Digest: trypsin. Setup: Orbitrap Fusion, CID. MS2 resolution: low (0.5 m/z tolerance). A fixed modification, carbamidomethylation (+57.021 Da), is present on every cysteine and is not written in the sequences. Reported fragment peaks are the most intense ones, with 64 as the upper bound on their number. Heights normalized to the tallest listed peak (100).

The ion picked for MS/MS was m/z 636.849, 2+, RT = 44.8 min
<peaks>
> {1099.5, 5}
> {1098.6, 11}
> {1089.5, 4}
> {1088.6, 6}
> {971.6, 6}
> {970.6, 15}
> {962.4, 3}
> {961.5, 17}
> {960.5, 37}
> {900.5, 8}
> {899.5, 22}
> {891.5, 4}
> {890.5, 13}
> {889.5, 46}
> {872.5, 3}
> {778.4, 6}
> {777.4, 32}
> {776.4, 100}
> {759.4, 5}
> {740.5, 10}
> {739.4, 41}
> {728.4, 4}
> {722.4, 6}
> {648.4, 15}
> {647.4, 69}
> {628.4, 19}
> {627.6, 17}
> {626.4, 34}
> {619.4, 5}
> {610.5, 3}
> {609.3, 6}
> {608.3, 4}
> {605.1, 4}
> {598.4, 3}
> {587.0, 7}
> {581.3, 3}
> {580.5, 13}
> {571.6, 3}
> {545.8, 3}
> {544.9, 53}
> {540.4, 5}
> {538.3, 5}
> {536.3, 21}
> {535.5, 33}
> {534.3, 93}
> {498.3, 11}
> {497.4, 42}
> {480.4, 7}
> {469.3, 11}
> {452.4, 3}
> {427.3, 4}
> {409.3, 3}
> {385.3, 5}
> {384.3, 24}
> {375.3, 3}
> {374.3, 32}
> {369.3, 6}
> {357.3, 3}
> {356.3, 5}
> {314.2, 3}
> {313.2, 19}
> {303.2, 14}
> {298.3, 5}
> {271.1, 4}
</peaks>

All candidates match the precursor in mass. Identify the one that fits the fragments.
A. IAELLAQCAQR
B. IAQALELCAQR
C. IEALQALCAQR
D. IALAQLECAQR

B fits best.

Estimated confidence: 0.99
Assignments: y2+ (303.2) | b3+ (313.2) | y3+ (374.3) | y3+ iso1 (375.3) | b4+ (384.3) | b4+ iso1 (385.3) | a5+ (469.3) | b5-NH3+ (480.4) | b5+ (497.4) | b5+ iso1 (498.3) | y4+ (534.3) | y9++ (544.9) | y10++ (580.5) | a6+ (598.4) | b6-H2O+ (608.3) | b6-NH3+ (609.3) | b6+ (626.4) | y5+ (647.4) | y5+ iso1 (648.4) | b7-NH3+ (722.4) | b7+ (739.4) | b7+ iso1 (740.5) | y6-NH3+ (759.4) | y6+ (776.4) | y6+ iso1 (777.4) | y7-NH3+ (872.5) | y7+ (889.5) | y7+ iso1 (890.5) | b8+ (899.5) | b8+ iso1 (900.5) | y8+ (960.5) | y8+ iso1 (961.5) | b9+ (970.6) | b9+ iso1 (971.6) | y9+ (1088.6) | y9+ iso1 (1089.5) | b10+ (1098.6) | b10+ iso1 (1099.5)